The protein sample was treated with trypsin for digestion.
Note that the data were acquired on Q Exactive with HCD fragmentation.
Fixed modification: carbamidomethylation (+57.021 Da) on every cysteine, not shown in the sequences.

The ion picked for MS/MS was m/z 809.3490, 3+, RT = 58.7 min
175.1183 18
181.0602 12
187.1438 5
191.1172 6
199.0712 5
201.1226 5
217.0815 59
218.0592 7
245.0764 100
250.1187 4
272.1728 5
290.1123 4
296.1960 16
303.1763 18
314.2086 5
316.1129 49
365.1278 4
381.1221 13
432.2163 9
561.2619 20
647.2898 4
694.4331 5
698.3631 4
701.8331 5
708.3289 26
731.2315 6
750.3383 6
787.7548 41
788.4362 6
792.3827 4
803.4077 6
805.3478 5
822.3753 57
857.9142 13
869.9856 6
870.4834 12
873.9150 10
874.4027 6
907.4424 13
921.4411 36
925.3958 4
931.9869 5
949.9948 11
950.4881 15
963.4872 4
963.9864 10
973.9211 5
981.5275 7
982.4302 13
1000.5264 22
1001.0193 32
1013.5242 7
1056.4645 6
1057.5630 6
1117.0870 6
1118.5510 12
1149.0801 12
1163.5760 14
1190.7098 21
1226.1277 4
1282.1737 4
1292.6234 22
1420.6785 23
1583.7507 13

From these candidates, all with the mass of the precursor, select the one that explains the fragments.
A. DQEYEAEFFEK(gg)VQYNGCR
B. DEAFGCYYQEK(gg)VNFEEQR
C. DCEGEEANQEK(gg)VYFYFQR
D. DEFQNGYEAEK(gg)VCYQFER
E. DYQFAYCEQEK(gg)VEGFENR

Candidate B, DEAFGCYYQEK(gg)VNFEEQR.

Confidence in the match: 0.99
Marked peaks:
m/z 175.1183: y1
m/z 217.0815: a2
m/z 218.0592: int(GC)
m/z 245.0764: b2
m/z 303.1763: y2
m/z 316.1129: b3
m/z 365.1278: int(FGC)
m/z 381.1221: int(GCY)
m/z 432.2163: y3
m/z 561.2619: y4
m/z 701.8331: y10-H2O^2+
m/z 708.3289: y5
m/z 792.3827: y11^2+
m/z 805.3478: y6-NH3
m/z 822.3753: y6
m/z 873.9150: y12^2+
m/z 921.4411: y7
m/z 973.9211: y14-NH3^2+
m/z 982.4302: y14^2+
m/z 1163.5760: y8
m/z 1292.6234: y9
m/z 1420.6785: y10
m/z 1583.7507: y11